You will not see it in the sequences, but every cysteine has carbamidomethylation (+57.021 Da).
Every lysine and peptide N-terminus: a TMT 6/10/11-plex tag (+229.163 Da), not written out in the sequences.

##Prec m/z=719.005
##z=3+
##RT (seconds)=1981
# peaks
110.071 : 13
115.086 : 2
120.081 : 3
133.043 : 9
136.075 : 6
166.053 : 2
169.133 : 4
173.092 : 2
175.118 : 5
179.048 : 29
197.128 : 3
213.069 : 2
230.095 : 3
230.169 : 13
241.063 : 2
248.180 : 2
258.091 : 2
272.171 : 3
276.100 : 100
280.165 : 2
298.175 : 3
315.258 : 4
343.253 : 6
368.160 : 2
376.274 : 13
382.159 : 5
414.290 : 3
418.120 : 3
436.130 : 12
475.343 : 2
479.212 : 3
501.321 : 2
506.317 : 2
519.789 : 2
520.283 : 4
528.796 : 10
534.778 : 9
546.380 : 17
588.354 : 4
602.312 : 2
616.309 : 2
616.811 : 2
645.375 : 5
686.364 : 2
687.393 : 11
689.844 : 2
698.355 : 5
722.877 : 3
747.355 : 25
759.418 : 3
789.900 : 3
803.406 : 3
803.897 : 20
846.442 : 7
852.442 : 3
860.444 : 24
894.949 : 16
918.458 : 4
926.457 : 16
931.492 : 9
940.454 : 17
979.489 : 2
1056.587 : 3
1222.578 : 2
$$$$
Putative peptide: IASGEYEQDRDIICPC
Confidence: 99%
Next best: n/a
Molecular formula: C87[13C]4H144N23[15N]O32S2 | Calculated mass: 2153.9924 Da | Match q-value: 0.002 | Neutral mass: 2153.993 Da | Termini: one end was not made by the enzyme
Interpreted peaks:
276.10,y(2)
179.05,y(1)
747.36,b(11)^2
860.44,b(13)^2
803.90,b(12)^2
940.45,b(14)^2
230.17,tag ion
436.13,y(3)
133.04,immonium C(cam)
343.25,b(1)
136.08,immonium Y
315.26,a(1)
418.12,y(3)-H2O
414.29,b(2)
1222.58,b(9)
258.09,y(2)-H2O
501.32,b(3)
979.49,b(7)
689.84,b(10)^2

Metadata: Sample organism: Oceanidesulfovibrio marinus. The sample: run type: fraction series; strain: CS1; material: cells. Digest: trypsin. Which instrument and fragmentation? Q Exactive Plus and HCD.